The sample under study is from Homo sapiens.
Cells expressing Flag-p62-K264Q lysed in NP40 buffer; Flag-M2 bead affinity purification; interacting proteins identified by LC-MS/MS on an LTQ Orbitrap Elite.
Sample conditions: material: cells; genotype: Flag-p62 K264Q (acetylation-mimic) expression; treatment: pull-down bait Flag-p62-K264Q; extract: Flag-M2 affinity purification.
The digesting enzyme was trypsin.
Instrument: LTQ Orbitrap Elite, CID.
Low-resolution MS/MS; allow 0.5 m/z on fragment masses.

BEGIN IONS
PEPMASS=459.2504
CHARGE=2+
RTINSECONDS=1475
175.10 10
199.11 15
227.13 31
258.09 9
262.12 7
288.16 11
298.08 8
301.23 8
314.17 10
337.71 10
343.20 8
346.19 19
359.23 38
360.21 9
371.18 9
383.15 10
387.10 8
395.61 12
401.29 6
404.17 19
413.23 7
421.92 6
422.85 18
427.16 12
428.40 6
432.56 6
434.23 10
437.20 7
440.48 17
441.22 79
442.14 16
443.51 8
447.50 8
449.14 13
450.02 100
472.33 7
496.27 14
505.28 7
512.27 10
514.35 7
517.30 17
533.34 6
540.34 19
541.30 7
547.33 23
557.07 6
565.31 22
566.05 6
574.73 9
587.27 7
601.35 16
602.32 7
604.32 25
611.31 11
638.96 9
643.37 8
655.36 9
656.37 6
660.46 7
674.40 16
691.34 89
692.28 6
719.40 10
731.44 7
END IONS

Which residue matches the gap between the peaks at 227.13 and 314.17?
A residue mass of 87.03, that of serine (S), matches the observed gap of 87.04.

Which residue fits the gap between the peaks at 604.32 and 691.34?
Delta = 87.02; match: serine (S) (residue mass 87.03).

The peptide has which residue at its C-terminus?
Lysine (K)

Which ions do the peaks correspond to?
m/z 199.11: a_2
m/z 227.13: b_2
m/z 258.09: y_2-NH3
m/z 314.17: b_3
m/z 346.19: y_6^2
m/z 383.15: b_4-H2O
m/z 401.29: b_4
m/z 404.17: y_3
m/z 450.02: parent-H2O^2
m/z 496.27: b_5-H2O
m/z 514.35: b_5
m/z 517.30: y_4
m/z 587.27: y_5-NH3
m/z 604.32: y_5
m/z 643.37: b_6
m/z 691.34: y_6
m/z 692.28: y_6+i

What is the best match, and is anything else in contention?
[Formyl]-VVSSIEQK (85%)

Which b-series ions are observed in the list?
b2, b3, b4, b5 and b6.

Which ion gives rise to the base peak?
m/z 450.02 represents parent-H2O^2, namely the whole peptide after loss of water.

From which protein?
14-3-3 protein zeta/delta (YWHAZ, P63104), residues 61 to 68.